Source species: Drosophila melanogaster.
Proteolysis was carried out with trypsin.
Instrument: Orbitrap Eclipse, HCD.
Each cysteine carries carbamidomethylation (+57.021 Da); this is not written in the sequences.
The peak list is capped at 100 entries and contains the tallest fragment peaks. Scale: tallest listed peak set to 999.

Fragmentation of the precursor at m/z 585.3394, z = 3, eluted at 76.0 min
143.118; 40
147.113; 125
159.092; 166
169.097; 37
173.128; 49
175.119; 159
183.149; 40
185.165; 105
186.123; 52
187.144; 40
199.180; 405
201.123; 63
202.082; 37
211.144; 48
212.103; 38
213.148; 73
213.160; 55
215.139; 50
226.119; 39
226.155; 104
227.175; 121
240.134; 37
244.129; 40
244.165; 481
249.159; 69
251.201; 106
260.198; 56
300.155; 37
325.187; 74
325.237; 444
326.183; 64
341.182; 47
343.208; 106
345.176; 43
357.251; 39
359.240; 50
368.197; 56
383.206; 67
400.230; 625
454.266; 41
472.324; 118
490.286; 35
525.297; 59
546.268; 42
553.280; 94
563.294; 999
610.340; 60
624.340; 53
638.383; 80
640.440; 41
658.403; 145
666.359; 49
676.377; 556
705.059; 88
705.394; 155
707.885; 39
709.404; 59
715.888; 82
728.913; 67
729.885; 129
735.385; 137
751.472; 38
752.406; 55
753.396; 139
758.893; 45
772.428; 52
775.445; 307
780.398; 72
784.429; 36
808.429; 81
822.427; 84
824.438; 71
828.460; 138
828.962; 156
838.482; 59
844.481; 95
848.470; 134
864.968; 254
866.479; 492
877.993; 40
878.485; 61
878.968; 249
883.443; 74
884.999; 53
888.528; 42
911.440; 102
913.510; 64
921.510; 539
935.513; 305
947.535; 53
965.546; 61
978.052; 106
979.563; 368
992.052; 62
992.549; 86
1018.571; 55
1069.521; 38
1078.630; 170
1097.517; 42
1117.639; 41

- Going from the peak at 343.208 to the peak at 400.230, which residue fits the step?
  The separation is 57.022, consistent with glycine (G) at residue mass 57.021.

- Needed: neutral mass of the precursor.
  The m/z less the proton mass (1.00728), all multiplied by 3, is 1752.996 Da.

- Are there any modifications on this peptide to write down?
  No modifications to list.

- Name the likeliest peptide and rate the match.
  IPMPNLSLIVLYGPAR
How sure: 0.99

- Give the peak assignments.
    175.12 y1
  183.15 a2
  211.14 b2
  226.12 internal-GPA
  325.19 internal-PNL
  326.18 y3-NH3
  343.21 y3
  383.21 y4-NH3
  400.23 y4
  546.27 y5-NH3
  553.28 b5
  563.29 y5
  638.38 internal-PNLSLI
  666.36 b6
  676.38 y6
  735.39 b7-H2O
  753.40 b7
  772.43 y14++
  775.45 y7
  838.48 a8
  848.47 b8-H2O
  866.48 b8
  888.53 y8
  979.56 b9
  1078.63 b10

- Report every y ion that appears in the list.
  y1, y3, y4, y5, y6, y7, y8 and y14.

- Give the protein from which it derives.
  LD42289p (CG4036, Q8MR16), residues 244 to 259 (other genes whose proteins hold it: 1).